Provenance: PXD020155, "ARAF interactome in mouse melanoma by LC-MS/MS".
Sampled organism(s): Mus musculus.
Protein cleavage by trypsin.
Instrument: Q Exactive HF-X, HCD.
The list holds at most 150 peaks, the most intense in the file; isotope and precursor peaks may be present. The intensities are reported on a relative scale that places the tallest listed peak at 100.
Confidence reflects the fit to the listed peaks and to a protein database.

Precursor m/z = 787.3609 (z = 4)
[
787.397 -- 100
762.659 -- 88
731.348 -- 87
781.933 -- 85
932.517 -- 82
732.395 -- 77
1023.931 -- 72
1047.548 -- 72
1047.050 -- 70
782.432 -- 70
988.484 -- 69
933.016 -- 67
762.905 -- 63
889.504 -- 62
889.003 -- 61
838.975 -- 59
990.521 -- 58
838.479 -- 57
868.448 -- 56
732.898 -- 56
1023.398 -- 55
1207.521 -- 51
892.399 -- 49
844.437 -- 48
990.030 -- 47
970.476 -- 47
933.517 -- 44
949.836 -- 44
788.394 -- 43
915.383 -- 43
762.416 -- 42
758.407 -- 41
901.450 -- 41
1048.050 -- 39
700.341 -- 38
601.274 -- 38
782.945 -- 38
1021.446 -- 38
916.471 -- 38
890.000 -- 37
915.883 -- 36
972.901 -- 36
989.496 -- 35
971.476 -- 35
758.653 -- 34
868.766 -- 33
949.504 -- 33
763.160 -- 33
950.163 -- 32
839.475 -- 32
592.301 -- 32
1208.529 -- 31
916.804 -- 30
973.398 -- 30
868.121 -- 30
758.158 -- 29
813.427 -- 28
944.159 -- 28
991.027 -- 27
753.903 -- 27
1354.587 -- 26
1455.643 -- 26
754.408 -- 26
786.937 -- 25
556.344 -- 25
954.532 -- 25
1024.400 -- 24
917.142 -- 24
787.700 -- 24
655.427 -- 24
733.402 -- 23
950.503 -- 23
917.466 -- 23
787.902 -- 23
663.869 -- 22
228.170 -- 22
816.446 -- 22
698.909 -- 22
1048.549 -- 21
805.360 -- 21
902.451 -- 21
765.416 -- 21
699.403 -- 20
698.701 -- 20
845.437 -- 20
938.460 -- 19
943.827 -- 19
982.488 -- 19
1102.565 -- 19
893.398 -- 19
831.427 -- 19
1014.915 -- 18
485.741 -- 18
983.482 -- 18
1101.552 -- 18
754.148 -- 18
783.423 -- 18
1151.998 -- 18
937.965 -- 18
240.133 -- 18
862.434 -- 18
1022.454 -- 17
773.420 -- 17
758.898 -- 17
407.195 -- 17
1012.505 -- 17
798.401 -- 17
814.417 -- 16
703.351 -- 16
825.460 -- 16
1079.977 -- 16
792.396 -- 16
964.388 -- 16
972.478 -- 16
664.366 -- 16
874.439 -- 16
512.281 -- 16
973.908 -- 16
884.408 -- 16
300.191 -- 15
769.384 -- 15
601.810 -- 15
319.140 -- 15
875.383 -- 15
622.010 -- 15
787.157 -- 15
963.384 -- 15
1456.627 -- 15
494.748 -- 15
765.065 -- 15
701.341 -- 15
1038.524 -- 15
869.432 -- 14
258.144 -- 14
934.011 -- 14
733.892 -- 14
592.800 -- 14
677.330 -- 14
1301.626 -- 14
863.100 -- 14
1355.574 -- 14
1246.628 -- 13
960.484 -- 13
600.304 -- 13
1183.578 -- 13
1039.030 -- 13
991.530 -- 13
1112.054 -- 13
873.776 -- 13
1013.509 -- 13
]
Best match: TSSRPAMIGSLTDGSTETFWESGDEDKNK
Certainty: 99%
Molecular formula: C131H204N36O52S; Monoisotopic mass: 3145.4146 Da; Matched intensity: 23%; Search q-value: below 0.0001; Precursor neutral mass: 3145.414 Da; Order not fixed by the main ion series: T1-A6, G14-E17, G23-K29
Fragment assignments:
m/z 240.13: IGS-H2O internal
m/z 258.14: IGS internal
m/z 485.74: b10-H2O^2
m/z 494.75: b10^2
m/z 600.30: b6
m/z 601.81: b12^2
m/z 703.35: a7
m/z 731.35: b7
m/z 805.36: y7
m/z 844.44: b8
m/z 845.44: b8 isotope
m/z 875.38: y8-NH3
m/z 892.40: y8
m/z 893.40: y8 isotope
m/z 901.45: b9
m/z 902.45: b9 isotope
m/z 915.38: y16^2
m/z 915.88: y16^2 isotope
m/z 960.48: a10
m/z 964.39: y17-NH3^2
m/z 970.48: b19^2
m/z 972.90: y17^2
m/z 973.40: y17^2 isotope
m/z 973.91: y17^2 2nd isotope
m/z 988.48: b10
m/z 989.50: b10 isotope
m/z 1014.92: y18-NH3^2
m/z 1021.45: y9
m/z 1022.45: y9 isotope
m/z 1079.98: y19^2
m/z 1101.55: b11
m/z 1152.00: y21^2
m/z 1207.52: y10
m/z 1208.53: y10 isotope
m/z 1354.59: y11
m/z 1455.64: y12